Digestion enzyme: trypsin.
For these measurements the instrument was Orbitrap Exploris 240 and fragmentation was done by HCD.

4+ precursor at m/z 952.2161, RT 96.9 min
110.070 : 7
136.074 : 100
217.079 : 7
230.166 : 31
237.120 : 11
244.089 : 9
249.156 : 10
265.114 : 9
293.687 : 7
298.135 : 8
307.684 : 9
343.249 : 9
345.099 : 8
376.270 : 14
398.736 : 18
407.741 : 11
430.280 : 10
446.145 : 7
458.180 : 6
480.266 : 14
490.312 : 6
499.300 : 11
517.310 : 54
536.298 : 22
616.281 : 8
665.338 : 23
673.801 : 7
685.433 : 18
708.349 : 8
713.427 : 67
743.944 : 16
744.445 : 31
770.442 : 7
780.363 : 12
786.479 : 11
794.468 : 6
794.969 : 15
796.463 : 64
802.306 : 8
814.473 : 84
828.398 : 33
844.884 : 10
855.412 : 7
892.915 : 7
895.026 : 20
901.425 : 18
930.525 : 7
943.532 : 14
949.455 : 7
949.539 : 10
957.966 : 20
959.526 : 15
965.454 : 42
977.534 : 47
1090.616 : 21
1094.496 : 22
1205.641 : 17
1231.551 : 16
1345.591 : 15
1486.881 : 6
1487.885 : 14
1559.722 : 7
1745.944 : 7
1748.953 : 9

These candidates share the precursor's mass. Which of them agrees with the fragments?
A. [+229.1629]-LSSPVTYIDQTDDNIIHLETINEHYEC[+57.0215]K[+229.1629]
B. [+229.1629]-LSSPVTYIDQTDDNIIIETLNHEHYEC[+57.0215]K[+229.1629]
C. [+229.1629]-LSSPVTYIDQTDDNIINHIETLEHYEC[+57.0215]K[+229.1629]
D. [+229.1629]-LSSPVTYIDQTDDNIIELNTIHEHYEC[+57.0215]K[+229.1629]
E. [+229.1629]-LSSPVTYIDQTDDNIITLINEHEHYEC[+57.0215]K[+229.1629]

B
Matched b and y fragment ions: 16 for A, 22 for B, 16 for C, 20 for D and 18 for E.

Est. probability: 99%
Fragment assignments: 136.074 (Y immonium); 814.473 (b6); 713.427 (b5); 796.463 (b6-H2O); 517.310 (b3); 977.534 (b7); 965.454 (y5); 828.398 (y4); 230.166 (cleaved tag); 665.338 (y3); 536.298 (y2); 1094.496 (y6); 1090.616 (b8); 957.966 (y13++); 685.433 (a5); 901.425 (y12++); 1205.641 (b9); 1231.551 (y7); 959.526 (b7-H2O); 1345.591 (y8); 376.270 (y1); 780.363 (y10++); 499.300 (b3-H2O); 237.120 (internal TY-CO); 786.479 (a6); 844.884 (y11++); 430.280 (b2); 949.539 (a7); 265.114 (internal TY); 244.089 (internal DQ); 343.249 (b1); 616.281 (y7++); 345.099 (internal DDN); 446.145 (internal TDDN); 949.455 (y13-NH3++); 217.079 (internal TD); 892.915 (y12-NH3++); 110.070 (H immonium); 1559.722 (y10); 458.180 (internal DDNI)